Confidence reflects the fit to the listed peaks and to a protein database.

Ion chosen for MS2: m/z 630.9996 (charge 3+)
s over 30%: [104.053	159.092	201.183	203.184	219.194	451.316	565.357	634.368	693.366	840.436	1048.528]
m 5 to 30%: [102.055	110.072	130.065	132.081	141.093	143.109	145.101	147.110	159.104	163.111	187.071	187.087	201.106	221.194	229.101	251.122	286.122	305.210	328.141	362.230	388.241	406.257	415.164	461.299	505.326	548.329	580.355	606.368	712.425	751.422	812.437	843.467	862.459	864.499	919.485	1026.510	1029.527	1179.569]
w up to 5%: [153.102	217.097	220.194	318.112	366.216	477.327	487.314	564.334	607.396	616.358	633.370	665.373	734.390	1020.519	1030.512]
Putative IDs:
1. (itraq8)-TVEPMGEMFNK(itraq8), 99%
Molecular formula: C69[13C]14H135N19[15N]2O24S2
Precursor mass error: -3.7 ppm
Explained intensity: 45%
Precursor neutral mass: 1889.977 Da
Stretches of unproven order: P4-M5
Peak labels: 102.06: imm E, 104.05: imm M, 286.12: internal PMG, 305.21: intact tag, 318.11: internal MGE, 406.26: b(1), 415.16: internal EPMG, 451.32: y(1), 477.33: a(2), 487.31: b(2)-H2O, 505.33: b(2), 548.33: y(2)-NH3, 565.36: y(2), 606.37: a(3), 616.36: b(3)-H2O, 634.37: b(3), 712.43: y(3), 843.47: y(4), 862.46: b(5), 919.49: b(6), 1029.53: y(6), 1030.51: b(7)-H2O, 1048.53: b(7), 1179.57: b(8)

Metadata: Protease used: trypsin. Source instrument: Q Exactive.